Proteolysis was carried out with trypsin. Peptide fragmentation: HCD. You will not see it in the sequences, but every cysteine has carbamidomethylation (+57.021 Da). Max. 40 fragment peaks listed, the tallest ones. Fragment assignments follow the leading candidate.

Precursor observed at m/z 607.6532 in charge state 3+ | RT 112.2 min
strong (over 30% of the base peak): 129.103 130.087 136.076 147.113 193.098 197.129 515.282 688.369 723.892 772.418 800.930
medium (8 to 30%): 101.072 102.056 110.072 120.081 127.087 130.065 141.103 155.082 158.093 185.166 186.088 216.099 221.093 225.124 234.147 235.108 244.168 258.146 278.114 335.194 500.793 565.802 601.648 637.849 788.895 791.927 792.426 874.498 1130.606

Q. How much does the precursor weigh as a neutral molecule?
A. 1819.938 Da, from (m/z − 1.00728) × 3.

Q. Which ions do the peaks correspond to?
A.
- y1, 147.113
- y2, 234.147
- y3, 335.194
- y10++, 637.849
- y11++, 688.369
- y12++, 723.892
- y13++, 772.418
- y14++, 800.930
- b2, 221.093
- b3, 278.114
- y1-H2O, 129.103
- y1-NH3, 130.087
- y8-H2O++, 515.282
- y14-H2O++, 791.927
- a2, 193.098
- prec-H2O+++, 601.648
- int. GP-CO, 127.087
- int. GP, 155.082
- Q immonium, 101.072
- E immonium, 102.056
- Y immonium, 136.076
- y14-H2O++ isotope, 792.426

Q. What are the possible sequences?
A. GYGPATQVRWLQETSK
Probability correct: 99%
Other candidates: none

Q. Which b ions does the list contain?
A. b2 and b3.